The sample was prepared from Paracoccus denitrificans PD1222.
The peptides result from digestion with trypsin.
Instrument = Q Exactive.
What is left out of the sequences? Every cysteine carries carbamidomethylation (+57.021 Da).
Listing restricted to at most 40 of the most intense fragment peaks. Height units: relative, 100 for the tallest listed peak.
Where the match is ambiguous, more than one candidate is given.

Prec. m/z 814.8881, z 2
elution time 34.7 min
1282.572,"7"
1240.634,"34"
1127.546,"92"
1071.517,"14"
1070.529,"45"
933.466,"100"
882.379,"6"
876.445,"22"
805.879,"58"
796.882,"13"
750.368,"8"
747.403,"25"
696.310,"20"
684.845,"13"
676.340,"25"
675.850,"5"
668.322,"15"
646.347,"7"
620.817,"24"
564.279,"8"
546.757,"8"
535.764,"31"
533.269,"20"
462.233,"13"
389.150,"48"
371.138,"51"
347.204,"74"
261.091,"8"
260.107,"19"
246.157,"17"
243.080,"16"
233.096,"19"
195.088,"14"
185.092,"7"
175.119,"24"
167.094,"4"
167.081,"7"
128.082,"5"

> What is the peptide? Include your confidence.
EMQLGHGETIADTAR
P(correct): 99%
Competing matches: n/a

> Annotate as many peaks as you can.
int(GH-CO) at 167.094 | y_1 at 175.119 | int(GH) at 195.088 | a_2 at 233.096 | b_2-H2O at 243.080 | y_2 at 246.157 | int(MQ) at 260.107 | b_2 at 261.091 | y_3 at 347.204 | b_3-H2O at 371.138 | b_3 at 389.150 | y_4 at 462.233 | y_5 at 533.269 | y_10^2 at 535.764 | y_11^2 at 564.279 | y_12^2 at 620.817 | y_6 at 646.347 | a_6 at 668.322 | y_13-H2O^2 at 675.850 | y_13-NH3^2 at 676.340 | y_13^2 at 684.845 | b_6 at 696.310 | y_7 at 747.403 | y_14^2 at 750.368 | precursor-H2O^2 at 805.879 | y_8 at 876.445 | b_8 at 882.379 | y_9 at 933.466 | y_10 at 1070.529 | y_11 at 1127.546 | y_12 at 1240.634 | b_12 at 1282.572

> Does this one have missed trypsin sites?
No missed cleavages.

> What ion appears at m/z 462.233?
The peak at m/z 462.233 is assigned to y_4, which represents the last 4 residues (DTAR), charge 1+.

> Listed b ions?
b2, b3, b6, b8 and b12.

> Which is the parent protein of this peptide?
Ornithine carbamoyltransferase (argF, A1B3N7), residues 81 to 95.